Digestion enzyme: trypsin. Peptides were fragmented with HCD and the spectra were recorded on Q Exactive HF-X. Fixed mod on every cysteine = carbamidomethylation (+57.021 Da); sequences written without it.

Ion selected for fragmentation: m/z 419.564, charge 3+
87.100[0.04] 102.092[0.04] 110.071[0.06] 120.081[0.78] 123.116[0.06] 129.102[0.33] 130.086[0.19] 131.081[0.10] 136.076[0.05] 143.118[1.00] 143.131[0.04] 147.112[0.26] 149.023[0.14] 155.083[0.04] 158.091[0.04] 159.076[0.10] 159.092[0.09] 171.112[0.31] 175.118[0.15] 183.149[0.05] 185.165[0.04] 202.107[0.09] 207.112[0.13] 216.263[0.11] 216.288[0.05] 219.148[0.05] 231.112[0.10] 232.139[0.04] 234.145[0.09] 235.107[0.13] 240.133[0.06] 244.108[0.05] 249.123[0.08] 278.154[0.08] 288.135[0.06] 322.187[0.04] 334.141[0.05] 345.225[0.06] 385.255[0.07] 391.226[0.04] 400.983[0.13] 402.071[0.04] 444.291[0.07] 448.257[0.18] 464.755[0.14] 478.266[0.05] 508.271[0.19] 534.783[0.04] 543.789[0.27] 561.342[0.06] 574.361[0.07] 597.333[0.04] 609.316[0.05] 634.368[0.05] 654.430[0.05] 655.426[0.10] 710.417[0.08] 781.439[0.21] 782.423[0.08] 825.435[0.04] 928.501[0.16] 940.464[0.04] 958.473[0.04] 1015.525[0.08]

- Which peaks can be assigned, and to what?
  120.081: imm. F; 129.102: y1-18; 130.086: y1-17; 131.081: AS-28 internal; 143.118: a2; 147.112: y1; 159.076: AS internal; 171.112: b2; 207.112: SF-28 internal; 234.145: y2; 235.107: SF internal; 391.226: y6^2; 464.755: y7^2; 478.266: y4; 508.271: y8^2; 534.783: y9-18^2; 543.789: y9^2; 634.368: y5; 781.439: y6; 928.501: y7; 1015.525: y8

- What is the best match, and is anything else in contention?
  #1 AVASFFRPFSK	99%